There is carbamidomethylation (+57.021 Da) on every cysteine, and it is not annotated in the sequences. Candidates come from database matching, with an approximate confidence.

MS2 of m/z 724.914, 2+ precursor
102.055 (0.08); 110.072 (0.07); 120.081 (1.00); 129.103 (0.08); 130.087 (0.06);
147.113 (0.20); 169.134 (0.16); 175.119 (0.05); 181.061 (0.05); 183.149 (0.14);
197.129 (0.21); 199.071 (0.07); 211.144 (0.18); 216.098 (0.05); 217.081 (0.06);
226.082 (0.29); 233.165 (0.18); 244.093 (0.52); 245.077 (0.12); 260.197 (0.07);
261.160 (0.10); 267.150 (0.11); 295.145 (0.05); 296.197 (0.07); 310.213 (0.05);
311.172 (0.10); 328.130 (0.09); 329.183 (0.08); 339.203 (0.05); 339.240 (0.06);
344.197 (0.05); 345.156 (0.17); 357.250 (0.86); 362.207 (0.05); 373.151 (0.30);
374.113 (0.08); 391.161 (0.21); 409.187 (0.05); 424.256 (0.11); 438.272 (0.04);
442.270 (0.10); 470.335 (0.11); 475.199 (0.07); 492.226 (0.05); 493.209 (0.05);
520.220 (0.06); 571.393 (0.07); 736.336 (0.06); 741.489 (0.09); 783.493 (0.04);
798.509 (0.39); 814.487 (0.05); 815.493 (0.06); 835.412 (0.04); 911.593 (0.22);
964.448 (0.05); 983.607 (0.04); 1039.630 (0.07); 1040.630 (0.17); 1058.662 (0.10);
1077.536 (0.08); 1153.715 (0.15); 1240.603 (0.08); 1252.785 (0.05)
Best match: ENFFLGGITLPLK
How sure: 99%
PTMs: none | Theoretical neutral mass: 1447.8075 Da | Share of listed intensity explained: 66% | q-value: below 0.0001
Annotation: 102.055 a1, 120.081 immonium F, 129.103 y1-H2O, 130.087 y1-NH3, 147.113 y1, 183.149 internal LP-CO, 211.144 internal LP, 216.098 a2, 226.082 b2-H2O, 233.165 internal FL-CO, 244.093 b2, 260.197 y2, 261.160 internal FL, 267.150 internal FF-CO, 295.145 internal FF, 329.183 internal GGIT, 339.240 y3-H2O, 357.250 y3, 373.151 b3-H2O, 391.161 b3, 409.187 internal NFF, 470.335 y4, 520.220 b4-H2O, 741.489 y7, 798.509 y8, 911.593 y9, 1058.662 y10

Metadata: Species: Mus musculus. Recorded for this sample: genotype: wild type. Proteins were cut into peptides with trypsin. Fragmentation used: HCD.